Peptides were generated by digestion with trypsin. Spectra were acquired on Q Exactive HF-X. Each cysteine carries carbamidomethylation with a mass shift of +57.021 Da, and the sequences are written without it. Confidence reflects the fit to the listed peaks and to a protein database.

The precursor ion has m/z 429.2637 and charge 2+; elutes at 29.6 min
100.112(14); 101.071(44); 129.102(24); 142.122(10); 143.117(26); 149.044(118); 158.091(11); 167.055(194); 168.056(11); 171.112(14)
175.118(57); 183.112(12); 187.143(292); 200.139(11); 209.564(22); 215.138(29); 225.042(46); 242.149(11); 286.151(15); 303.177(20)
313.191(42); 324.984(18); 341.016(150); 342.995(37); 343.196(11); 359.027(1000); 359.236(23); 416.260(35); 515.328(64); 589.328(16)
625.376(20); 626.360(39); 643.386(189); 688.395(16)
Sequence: TIQVLQR (confidence 99%)
Precursor error: -0.2 ppm
Bonds covered: 5 of 6
Measured neutral mass: 856.513 Da
Fragment ions:
187.143,a2+
643.386,y5+
515.328,y4+
175.118,y1+
101.071,Q immonium
626.360,y5-NH3+
416.260,y3+
215.138,b2+
303.177,y2+
286.151,y2-NH3+
343.196,b3+
158.091,y1-NH3+